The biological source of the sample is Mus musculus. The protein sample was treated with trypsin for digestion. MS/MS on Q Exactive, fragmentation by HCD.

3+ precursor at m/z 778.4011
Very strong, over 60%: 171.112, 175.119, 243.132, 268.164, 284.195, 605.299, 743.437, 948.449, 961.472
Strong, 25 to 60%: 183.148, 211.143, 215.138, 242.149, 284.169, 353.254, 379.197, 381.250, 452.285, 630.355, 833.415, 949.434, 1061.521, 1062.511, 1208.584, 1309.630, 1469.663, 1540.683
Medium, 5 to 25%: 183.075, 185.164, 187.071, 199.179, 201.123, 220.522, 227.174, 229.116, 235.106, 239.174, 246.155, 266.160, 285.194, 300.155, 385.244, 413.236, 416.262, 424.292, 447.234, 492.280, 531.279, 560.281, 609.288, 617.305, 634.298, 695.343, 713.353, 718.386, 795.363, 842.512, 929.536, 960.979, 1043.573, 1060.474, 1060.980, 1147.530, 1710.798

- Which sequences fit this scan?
  GLLEPLGLAC[Carbamidomethyl]TFIDDISAYHK
Reliability: almost certain

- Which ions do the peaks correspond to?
  284.17 -> y2 +HK | 447.23 -> y3 +Y | 605.30 -> y5 +SA | 718.39 -> y6 +I | 833.42 -> y7 +D | 948.45 -> y8 +D | 1061.52 -> y9 +I | 1208.58 -> y10 +F | 1309.63 -> y11 +T | 1469.66 -> y12 +C[Carbamidomethyl] | 1540.68 -> y13 +A | 1710.80 -> y15 +GL | 960.98 -> y17(2+) +PL | 171.11 -> b2 +GL | 284.20 -> b3 +L | 413.24 -> b4 +E | 266.16 -> y2-H2O | 492.28 -> b5-H2O | 385.24 -> a4 | 242.15 -> internal-GLA | 268.16 -> internal-PLG | 381.25 -> internal-PLGL | 452.29 -> internal-PLGLA

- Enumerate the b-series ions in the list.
  b2, b3 and b4.

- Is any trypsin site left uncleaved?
  No missed cleavages.